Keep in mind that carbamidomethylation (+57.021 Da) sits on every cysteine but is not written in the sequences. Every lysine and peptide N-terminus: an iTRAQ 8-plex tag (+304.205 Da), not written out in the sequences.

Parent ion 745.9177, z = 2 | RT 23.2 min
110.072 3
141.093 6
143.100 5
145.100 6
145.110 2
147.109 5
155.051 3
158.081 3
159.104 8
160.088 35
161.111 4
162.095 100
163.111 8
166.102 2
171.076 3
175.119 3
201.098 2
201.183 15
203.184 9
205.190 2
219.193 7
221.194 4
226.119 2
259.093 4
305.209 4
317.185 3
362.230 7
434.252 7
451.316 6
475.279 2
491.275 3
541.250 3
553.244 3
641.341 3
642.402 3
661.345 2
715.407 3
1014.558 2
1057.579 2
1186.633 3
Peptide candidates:
#1 ESGPTTYK (fairly high)
Molecular formula: C52[13C]14H107N15[15N]2O21 | Monoisotopic mass: 1489.8238 Da | Cleavages seen: 2 of 7 | Precursor neutral mass: 1489.821 Da
Peak assignments:
mz,ion
434.252,b1
451.316,y1
1057.579,y7

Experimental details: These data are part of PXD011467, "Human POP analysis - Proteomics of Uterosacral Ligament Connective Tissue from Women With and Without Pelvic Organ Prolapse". The biological material was derived from Homo sapiens. Sample details: material: uterosacral ligament connective tissue. Digestion: trypsin. Instrument for these spectra: Q Exactive.